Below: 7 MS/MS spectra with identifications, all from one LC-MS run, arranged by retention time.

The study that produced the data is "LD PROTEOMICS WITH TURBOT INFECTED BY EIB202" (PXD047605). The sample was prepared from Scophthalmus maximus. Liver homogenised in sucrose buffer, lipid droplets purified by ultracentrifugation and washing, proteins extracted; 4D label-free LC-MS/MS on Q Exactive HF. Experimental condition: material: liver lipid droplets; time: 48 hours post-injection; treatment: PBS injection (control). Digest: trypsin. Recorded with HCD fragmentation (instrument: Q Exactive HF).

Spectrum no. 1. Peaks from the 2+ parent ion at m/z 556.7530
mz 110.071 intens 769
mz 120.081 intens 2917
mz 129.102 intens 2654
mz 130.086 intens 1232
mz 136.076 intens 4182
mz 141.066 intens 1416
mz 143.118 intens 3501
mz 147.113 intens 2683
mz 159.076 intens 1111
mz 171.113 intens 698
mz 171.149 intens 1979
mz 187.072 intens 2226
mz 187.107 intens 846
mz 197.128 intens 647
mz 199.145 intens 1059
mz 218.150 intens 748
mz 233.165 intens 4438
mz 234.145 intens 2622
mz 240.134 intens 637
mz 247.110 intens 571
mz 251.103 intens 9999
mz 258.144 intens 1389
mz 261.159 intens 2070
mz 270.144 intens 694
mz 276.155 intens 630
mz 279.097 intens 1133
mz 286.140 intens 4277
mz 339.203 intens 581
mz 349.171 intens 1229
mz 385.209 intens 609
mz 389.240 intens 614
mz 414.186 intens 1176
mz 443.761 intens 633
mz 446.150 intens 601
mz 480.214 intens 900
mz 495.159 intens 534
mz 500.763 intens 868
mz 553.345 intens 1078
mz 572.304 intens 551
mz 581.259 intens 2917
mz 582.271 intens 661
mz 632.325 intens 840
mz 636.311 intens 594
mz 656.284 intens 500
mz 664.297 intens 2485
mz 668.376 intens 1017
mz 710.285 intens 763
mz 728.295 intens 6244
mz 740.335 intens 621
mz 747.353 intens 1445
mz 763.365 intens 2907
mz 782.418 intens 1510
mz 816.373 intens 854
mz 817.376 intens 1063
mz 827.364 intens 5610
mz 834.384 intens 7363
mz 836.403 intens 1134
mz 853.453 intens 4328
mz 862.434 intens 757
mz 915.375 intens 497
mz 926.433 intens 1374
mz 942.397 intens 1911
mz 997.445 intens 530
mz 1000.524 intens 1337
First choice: ADVVM[Oxidation]TMDSK
Match confidence: 99%
Monoisotopic mass: 1111.4889 Da; Explained intensity: 39%; Bond coverage: 8 of 9
Fragment matches: {"129.102": "y_1-H2O", "130.086": "y_1-NH3", "147.113": "y_1", "159.076": "a_2", "187.072": "b_2", "234.145": "y_2", "258.144": "a_3", "286.140": "b_3", "349.171": "y_3", "385.209": "b_4", "414.186": "y_7²⁺", "480.214": "y_4", "495.159": "internal M[Oxidation]TMD", "581.259": "y_5", "664.297": "y_6-CH4SO", "710.285": "y_6-H2O", "728.295": "y_6", "763.365": "y_7-CH4SO", "827.364": "y_7", "862.434": "y_8-CH4SO", "926.433": "y_8"}

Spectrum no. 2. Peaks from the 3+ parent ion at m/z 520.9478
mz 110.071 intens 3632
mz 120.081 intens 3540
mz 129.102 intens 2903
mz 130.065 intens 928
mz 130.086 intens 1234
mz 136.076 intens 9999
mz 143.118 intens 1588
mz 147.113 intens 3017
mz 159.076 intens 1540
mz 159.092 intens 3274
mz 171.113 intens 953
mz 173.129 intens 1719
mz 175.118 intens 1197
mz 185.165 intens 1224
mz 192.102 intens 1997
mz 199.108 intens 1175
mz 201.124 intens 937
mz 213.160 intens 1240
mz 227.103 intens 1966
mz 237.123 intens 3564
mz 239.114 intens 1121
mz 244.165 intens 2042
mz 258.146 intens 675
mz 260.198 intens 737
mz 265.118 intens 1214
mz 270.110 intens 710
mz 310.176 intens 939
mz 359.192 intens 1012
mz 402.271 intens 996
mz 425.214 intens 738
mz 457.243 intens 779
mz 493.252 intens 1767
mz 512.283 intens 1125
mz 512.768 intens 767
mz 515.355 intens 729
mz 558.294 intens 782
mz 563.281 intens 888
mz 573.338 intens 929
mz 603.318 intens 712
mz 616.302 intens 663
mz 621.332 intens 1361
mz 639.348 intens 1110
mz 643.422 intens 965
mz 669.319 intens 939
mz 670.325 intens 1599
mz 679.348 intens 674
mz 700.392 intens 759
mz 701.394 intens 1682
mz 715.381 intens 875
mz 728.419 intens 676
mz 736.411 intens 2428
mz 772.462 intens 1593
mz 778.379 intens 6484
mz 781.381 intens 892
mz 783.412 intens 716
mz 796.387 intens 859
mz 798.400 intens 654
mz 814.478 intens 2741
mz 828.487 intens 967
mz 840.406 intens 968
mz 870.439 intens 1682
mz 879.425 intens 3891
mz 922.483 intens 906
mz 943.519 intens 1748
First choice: HTVSITWGGQHIPK
Match confidence: 90%
Monoisotopic mass: 1559.8209 Da; Explained intensity: 24%; Bond coverage: 6 of 13
Fragment matches: {"110.071": "imm(H)", "129.102": "y_1-H2O", "130.086": "y_1-NH3", "147.113": "y_1", "159.092": "imm(W)", "239.114": "b_2", "244.165": "y_2", "425.214": "b_4", "603.318": "y_11-H2O²⁺", "621.332": "b_6-H2O", "639.348": "b_6", "736.411": "y_7", "922.483": "y_8"}

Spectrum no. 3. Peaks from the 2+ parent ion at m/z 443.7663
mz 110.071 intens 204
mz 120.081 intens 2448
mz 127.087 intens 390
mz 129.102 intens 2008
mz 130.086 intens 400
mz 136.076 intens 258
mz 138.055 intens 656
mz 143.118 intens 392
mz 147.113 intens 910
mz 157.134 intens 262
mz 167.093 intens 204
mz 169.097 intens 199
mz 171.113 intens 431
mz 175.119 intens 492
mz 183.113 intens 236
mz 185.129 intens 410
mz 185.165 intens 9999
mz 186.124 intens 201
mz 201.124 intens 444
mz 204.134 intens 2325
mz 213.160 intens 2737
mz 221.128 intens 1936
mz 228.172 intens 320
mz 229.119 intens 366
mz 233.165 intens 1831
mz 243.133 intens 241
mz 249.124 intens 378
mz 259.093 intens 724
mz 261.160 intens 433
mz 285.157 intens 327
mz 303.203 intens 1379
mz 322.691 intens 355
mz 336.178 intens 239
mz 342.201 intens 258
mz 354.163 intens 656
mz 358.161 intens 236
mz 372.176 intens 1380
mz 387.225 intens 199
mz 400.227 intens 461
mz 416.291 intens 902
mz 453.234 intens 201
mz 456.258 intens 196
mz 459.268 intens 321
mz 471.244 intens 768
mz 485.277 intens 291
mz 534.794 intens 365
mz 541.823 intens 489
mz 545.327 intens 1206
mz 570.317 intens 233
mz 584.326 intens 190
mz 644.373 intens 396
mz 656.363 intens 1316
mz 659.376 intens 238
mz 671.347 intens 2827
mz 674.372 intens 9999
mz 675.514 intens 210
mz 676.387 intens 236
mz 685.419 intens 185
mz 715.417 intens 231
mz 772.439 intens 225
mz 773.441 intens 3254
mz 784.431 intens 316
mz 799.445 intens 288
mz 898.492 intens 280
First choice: LVEELVGK
Match confidence: 99%
Monoisotopic mass: 885.5171 Da; Explained intensity: 67%; Bond coverage: 7 of 7
Fragment matches: {"129.102": "y_1-H2O", "130.086": "y_1-NH3", "147.113": "y_1", "185.165": "a_2", "186.124": "y_2-H2O", "201.124": "internal VE-CO", "204.134": "y_2", "213.160": "b_2", "229.119": "internal VE", "243.133": "internal EL", "259.093": "internal EE", "303.203": "y_3", "342.201": "b_3", "358.161": "internal VEE", "372.176": "internal EEL", "387.225": "y_7²⁺", "416.291": "y_4", "453.234": "b_4-H2O", "471.244": "b_4", "545.327": "y_5", "584.326": "b_5", "656.363": "y_6-H2O", "674.372": "y_6", "773.441": "y_7"}

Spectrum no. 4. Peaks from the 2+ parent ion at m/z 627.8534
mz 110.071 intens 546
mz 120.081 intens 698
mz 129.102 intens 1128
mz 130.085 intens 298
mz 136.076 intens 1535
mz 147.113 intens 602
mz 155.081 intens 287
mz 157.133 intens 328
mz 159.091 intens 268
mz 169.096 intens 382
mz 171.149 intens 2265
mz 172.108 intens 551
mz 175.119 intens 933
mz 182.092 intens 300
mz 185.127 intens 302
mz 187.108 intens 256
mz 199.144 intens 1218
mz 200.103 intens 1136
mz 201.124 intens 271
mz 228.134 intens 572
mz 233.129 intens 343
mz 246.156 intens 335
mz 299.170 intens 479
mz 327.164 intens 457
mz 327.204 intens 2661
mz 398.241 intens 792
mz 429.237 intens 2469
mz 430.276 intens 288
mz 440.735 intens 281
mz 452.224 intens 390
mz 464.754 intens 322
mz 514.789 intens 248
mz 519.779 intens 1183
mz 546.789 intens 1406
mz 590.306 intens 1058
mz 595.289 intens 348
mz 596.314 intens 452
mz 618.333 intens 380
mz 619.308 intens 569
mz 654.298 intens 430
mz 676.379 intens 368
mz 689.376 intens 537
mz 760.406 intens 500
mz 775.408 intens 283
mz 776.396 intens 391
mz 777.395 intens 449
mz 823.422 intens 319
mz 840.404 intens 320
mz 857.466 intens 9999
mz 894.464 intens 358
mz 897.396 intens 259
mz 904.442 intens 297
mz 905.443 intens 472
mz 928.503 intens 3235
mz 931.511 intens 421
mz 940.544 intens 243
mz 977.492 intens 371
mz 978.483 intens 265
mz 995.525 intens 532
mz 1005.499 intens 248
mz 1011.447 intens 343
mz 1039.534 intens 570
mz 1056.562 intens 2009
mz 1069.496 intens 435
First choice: VVQAPAVC[Carbamidomethyl]GVVR
Match confidence: 99%
Monoisotopic mass: 1253.6914 Da; Explained intensity: 62%; Bond coverage: 8 of 11
Fragment matches: {"169.096": "internal AP", "171.149": "a_2", "172.108": "internal QA-CO", "175.119": "y_1", "199.144": "b_2", "200.103": "internal QA", "228.134": "internal VQ", "299.170": "internal VQA", "327.204": "b_3", "398.241": "b_4", "429.237": "y_8²⁺", "430.276": "y_4", "464.754": "y_9²⁺", "590.306": "y_5", "689.376": "y_6", "760.406": "y_7", "857.466": "y_8", "928.503": "y_9", "1039.534": "y_10-NH3", "1056.562": "y_10"}

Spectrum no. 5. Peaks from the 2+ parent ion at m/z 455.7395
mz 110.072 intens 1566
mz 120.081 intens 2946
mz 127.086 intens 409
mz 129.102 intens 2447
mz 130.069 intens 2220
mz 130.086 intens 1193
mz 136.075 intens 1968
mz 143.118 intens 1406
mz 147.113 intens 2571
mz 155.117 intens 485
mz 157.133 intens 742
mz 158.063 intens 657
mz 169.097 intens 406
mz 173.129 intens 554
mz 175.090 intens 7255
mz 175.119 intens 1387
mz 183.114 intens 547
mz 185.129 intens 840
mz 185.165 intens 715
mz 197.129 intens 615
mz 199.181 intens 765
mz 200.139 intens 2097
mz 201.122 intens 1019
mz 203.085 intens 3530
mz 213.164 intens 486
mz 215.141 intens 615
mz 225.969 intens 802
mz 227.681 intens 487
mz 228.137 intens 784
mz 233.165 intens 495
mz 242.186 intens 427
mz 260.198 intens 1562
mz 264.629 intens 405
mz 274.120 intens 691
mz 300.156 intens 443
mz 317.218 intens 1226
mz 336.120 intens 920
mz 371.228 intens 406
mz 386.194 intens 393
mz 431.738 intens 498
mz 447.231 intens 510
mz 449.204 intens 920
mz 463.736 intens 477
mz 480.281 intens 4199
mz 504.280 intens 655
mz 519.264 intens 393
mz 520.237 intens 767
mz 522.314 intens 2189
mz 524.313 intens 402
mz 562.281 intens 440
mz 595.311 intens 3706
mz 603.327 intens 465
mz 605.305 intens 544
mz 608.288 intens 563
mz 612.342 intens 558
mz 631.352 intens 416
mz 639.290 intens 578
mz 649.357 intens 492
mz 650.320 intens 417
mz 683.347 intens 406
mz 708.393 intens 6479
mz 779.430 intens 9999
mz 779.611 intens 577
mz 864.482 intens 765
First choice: MAIDYGIK
Match confidence: 99%
Monoisotopic mass: 909.4630 Da; Explained intensity: 59%; Bond coverage: 7 of 7
Fragment matches: {"129.102": "y_1-H2O", "130.086": "y_1-NH3", "136.075": "imm(Y)", "147.113": "y_1", "157.133": "internal AI-CO", "175.090": "a_2", "185.129": "internal AI", "203.085": "b_2", "242.186": "y_2-H2O", "260.198": "y_2", "300.156": "internal AID", "317.218": "y_3", "336.120": "internal DYG", "449.204": "internal IDYG", "480.281": "y_4", "595.311": "y_5", "708.393": "y_6", "779.430": "y_7"}

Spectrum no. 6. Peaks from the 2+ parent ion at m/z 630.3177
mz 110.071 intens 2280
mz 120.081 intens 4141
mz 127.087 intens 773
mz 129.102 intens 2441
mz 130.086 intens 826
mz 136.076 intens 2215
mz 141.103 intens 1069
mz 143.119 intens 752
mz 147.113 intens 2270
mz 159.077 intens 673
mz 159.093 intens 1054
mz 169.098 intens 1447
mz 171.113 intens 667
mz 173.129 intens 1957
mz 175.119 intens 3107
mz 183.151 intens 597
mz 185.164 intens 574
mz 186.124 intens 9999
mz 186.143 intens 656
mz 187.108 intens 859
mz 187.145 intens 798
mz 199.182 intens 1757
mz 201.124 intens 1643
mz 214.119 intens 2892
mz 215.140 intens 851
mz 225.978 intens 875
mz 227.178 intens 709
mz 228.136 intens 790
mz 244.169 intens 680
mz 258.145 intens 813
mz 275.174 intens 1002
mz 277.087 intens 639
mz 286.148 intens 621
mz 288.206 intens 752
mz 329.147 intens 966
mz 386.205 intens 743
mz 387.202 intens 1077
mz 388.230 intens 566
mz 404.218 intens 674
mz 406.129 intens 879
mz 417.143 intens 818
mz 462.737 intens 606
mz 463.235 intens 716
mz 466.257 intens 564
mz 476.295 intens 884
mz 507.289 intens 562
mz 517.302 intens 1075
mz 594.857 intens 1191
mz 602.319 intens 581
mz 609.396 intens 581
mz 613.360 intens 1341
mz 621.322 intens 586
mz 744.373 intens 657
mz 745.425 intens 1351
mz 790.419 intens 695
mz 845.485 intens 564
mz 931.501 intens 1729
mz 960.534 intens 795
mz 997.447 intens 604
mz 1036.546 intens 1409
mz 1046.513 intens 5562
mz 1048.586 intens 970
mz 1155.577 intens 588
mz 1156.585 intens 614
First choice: NVDWDLLEQK
Match confidence: 99%
Monoisotopic mass: 1258.6194 Da; Explained intensity: 44%; Bond coverage: 7 of 9
Fragment matches: {"129.102": "y_1-H2O", "130.086": "y_1-NH3", "147.113": "y_1", "159.093": "imm(W)", "186.124": "a_2", "214.119": "b_2", "258.145": "y_2-NH3", "275.174": "y_2", "329.147": "b_3", "386.205": "y_3-H2O", "404.218": "y_3", "417.143": "internal DWD", "466.257": "y_7²⁺", "517.302": "y_4", "613.360": "y_5-NH3", "621.322": "prec-H2O²⁺", "745.425": "y_6", "931.501": "y_7", "1046.513": "y_8"}

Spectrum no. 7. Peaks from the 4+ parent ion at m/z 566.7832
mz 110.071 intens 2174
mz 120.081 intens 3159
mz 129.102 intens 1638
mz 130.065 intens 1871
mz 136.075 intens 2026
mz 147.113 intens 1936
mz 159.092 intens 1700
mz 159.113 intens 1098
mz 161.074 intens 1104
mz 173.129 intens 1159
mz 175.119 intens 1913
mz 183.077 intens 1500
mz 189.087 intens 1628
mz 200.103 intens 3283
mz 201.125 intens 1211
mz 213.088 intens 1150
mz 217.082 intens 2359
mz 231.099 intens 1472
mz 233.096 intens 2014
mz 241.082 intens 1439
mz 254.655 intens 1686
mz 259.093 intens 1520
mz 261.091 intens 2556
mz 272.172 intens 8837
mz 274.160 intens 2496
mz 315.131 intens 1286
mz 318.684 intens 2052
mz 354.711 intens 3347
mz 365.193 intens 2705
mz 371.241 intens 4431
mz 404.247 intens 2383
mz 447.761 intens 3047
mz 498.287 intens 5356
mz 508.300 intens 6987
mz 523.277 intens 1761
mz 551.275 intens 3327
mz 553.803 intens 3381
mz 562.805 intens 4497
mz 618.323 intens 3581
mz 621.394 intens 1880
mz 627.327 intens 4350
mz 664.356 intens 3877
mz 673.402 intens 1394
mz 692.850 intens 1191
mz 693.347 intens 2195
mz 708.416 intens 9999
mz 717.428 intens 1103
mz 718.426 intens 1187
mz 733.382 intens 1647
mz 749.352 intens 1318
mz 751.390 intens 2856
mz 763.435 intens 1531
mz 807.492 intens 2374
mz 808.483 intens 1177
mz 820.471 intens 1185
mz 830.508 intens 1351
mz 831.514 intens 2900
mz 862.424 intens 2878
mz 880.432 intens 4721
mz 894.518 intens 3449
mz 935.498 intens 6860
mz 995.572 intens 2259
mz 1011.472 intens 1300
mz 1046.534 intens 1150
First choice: LNHWLSEMEETSVSIHVPR
Match confidence: 99%
Monoisotopic mass: 2263.1056 Da; Explained intensity: 71%; Bond coverage: 15 of 18
Fragment matches: {"110.071": "imm(H)", "159.092": "imm(W)", "173.129": "internal LS-CO", "175.119": "y_1", "189.087": "internal TS", "201.125": "internal LS", "213.088": "internal ET-H2O", "217.082": "internal SE", "231.099": "internal ET", "233.096": "internal EM-CO", "241.082": "internal EE-H2O", "254.655": "y_4²⁺", "259.093": "internal EE", "261.091": "internal EM", "272.172": "y_2", "354.711": "y_6²⁺", "365.193": "b_3", "371.241": "y_3", "404.247": "y_7²⁺", "447.761": "y_8²⁺", "498.287": "y_9²⁺", "508.300": "y_4", "523.277": "a_4", "551.275": "b_4", "553.803": "y_10-H2O²⁺", "562.805": "y_10²⁺", "618.323": "y_11-H2O²⁺", "627.327": "y_11²⁺", "664.356": "b_5", "692.850": "y_12²⁺", "708.416": "y_6", "733.382": "b_6-H2O", "751.390": "b_6", "807.492": "y_7", "862.424": "b_7-H2O", "880.432": "b_7", "894.518": "y_8", "995.572": "y_9", "1011.472": "b_8"}